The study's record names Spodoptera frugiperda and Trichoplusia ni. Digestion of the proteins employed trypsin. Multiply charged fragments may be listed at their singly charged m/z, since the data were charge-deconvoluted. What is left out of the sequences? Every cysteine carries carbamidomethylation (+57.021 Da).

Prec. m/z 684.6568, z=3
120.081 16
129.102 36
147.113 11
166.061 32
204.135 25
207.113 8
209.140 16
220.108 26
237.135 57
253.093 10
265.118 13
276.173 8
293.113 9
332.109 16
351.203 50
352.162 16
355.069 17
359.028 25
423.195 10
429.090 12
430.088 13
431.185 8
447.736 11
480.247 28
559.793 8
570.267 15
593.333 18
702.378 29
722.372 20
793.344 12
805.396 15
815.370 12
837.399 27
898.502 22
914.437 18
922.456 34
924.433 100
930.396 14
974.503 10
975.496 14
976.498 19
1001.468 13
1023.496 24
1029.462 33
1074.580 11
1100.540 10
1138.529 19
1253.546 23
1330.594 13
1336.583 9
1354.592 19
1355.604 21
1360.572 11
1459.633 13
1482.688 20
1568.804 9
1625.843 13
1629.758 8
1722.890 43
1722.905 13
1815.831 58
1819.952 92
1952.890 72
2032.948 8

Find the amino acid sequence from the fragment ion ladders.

With m/z 684.6568 and charge 3+, the precursor has a neutral mass of 2050.949 Da.

Beginning at water plus a proton (19.018), read the y ions from the C-terminus:
y1 147.113: +128.095 = K
y2 204.135: +57.022 = G
y3 351.203: +147.068 = F
y4 480.247: +129.044 = E
y5 593.333: +113.086 = L/I
y6 722.372: +129.039 = E
y7 837.399: +115.027 = D
y8 924.433: +87.034 = S
y9 1023.496: +99.063 = V
y10 1138.529: +115.033 = D
y11 1253.546: +115.017 = D
y12 1354.592: +101.046 = T
y13 1482.688: +128.096 = K
y14 1629.758: +147.070 = F
y 1815.831: +186.073 = a gap that could be W, or A + D, or E + G
y 1952.890: +137.059 = H
Intact peptide (MH+) less the final y ion: 99.07 = V

b ladder from the N-terminus, baseline proton = 1.007:
b2 237.135: +236.128 = a gap that could be H + V
b3 352.162: +115.027 = D
b4 423.195: +71.033 = A
b5 570.267: +147.072 = F
b 914.437: +344.170 = a stretch of undetermined residues
b 1029.462: +115.025 = D
b 1330.594: +301.132 = a stretch of undetermined residues
b 1459.633: +129.039 = E

The match is the peptide VHDAFKTDDVSDEIEFGK. Its calculated mass is 2050.948 Da. Telling L from I takes more than these masses.

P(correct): 0.99
Fragment matches:
924.433  y8
1952.890  y17
1815.831  y16
237.135  b2
351.203  y3
129.102  y1-H2O
1029.462  b9
480.247  y4
837.399  y7
204.135  y2
1023.496  y9
1253.546  y11
1355.604  y12 isotope
1482.688  y13
722.372  y6
1138.529  y10
1354.592  y12
914.437  b8
593.333  y5
209.140  a2
332.109  int(TDD)
352.162  b3
120.081  immonium F
570.267  b5
1330.594  b12
1459.633  b13
1001.468  a9
147.113  y1
253.093  int(HD)
423.195  b4
1336.583  y12-H2O
1629.758  y14
276.173  int(FK)